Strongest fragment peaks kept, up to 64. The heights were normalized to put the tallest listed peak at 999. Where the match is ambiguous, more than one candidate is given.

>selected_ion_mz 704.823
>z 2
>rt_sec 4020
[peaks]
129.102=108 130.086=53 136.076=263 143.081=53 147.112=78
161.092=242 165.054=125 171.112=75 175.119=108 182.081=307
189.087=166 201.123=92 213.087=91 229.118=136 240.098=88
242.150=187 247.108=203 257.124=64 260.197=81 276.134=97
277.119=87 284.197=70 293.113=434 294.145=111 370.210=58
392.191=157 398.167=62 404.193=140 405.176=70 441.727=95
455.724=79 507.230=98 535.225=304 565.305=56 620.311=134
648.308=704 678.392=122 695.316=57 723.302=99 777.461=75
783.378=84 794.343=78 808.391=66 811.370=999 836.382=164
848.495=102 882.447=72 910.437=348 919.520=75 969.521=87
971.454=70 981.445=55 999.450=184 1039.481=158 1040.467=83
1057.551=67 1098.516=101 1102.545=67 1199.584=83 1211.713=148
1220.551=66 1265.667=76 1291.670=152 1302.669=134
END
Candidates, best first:
  TSPDANHLYVEY (prob. 99%)
Modified residues: none
Elemental formula: C63H89N15O22
Calculated mass: 1407.6307 Da
Share of listed intensity explained: 36%
Backbone bonds with an ion: 6 of 11
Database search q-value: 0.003
Observed mass: 1407.631 Da
Specificity: one end was not made by the enzyme
Residues whose order the peaks leave open: T1-S2, P3-H7
Ion assignments: 136.076 is immonium Y; 161.092 is a2; 182.081 is y1; 189.087 is b2; 293.113 is y2-H2O; 398.167 is int(PDAN); 535.225 is int(PDANH); 648.308 is int(PDANHL); 723.302 is b7; 808.391 is a8; 836.382 is b8; 971.454 is a9; 981.445 is b9-H2O; 999.450 is b9; 1098.516 is b10; 1220.551 is y10

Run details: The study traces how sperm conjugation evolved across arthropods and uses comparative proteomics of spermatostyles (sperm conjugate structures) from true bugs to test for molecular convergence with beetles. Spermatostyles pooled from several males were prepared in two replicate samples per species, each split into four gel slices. Experimental condition: organism: Cuerna striata; material: spermatostyles (pooled from several males); extract: SDS-PAGE gel slice, in-gel tryptic digest; fraction: gel slice 2. Enzymatic digestion was performed using trypsin. The peptides were measured on Orbitrap Fusion Lumos.